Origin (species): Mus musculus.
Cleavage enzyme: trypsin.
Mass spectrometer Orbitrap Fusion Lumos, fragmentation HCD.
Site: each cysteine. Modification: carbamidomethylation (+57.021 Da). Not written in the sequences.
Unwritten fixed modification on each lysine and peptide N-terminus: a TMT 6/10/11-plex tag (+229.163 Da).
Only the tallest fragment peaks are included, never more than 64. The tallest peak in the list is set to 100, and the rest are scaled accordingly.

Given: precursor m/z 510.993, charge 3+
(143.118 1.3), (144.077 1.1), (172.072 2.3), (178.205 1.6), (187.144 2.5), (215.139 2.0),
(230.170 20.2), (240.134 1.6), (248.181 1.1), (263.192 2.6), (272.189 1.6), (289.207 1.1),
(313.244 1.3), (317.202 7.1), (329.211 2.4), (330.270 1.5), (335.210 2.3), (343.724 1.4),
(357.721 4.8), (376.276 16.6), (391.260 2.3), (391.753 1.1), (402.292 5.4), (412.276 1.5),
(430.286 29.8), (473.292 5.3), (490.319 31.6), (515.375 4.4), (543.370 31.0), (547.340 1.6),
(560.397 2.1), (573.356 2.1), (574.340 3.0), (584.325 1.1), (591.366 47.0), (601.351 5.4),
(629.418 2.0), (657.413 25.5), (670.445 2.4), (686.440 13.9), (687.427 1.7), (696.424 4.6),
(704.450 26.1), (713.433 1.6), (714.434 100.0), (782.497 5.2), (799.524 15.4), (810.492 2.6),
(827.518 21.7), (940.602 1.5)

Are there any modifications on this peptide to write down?
No.

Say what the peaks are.
y1 at 376.28 | y2 at 490.32 | y3 at 591.37 | y4 at 704.45 | b1 at 317.20 | b2 at 430.29 | b3 at 543.37 | b4 at 657.41 | b5 at 714.43 | b6 at 827.52 | b7 at 940.60 | y2-NH3 at 473.29 | y3-H2O at 573.36 | y3-NH3 at 574.34 | y4-H2O at 686.44 | y4-NH3 at 687.43 | y4-H2O++ at 343.72 | y5-H2O at 799.52 | b2-H2O at 412.28 | b5-H2O at 696.42 | b6-NH3 at 810.49 | a1 at 289.21 | a2 at 402.29 | a3 at 515.38 | a4 at 629.42 | internal NG-CO at 144.08 | internal NG at 172.07 | internal LT-CO at 187.14 | internal LT at 215.14 | cleaved tag at 230.17

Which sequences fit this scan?
1) SLINGILTNK (near certain)

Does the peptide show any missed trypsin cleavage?
No missed cleavages.

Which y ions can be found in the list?
y1, y2, y3 and y4.